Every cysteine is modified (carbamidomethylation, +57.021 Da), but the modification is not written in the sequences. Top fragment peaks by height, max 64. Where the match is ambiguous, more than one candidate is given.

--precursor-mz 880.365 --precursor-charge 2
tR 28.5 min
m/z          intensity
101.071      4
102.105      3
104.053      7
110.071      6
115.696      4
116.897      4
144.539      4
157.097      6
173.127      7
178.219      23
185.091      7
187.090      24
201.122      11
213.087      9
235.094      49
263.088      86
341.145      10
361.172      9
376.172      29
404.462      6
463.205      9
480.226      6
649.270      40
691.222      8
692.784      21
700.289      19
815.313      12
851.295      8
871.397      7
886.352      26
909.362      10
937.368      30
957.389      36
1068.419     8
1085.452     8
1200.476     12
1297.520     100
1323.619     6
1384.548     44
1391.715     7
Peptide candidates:
* MMLSPDQAADSDHPSSA 99%
PTMs: none
Chemical formula: C70H110N20O29S2
Calculated monoisotopic mass: 1758.7189 Da
Cleavages seen: 10 of 16
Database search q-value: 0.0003
Measured neutral mass: 1758.715 Da
Peptide ends: one end was not made by the enzyme
Stretches of unproven order: S11-H13, P14-A17
Ion assignments: 101.07 [imm(Q)], 104.05 [imm(M)], 110.07 [imm(H)], 157.10 [internal-SP-CO], 173.13 [internal-LS-CO], 185.09 [internal-SP], 201.12 [internal-LS], 213.09 [internal-PD], 235.09 [a(2)], 263.09 [b(2)], 341.15 [internal-PDQ], 361.17 [y(4)], 376.17 [b(3)], 463.21 [b(4)], 649.27 [y(13) 2+], 692.78 [y(14) 2+], 700.29 [y(7)], 815.31 [y(8)], 886.35 [y(9)], 957.39 [y(10)], 1068.42 [y(11)-NH3], 1085.45 [y(11)], 1200.48 [y(12)], 1297.52 [y(13)], 1384.55 [y(14)]

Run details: Sample conditions: run type: standard; material: synthetic tryptic peptide pool. Instrument used: Orbitrap Fusion ETD. Fragmentation used: HCD. Sample: chemically synthesised peptides.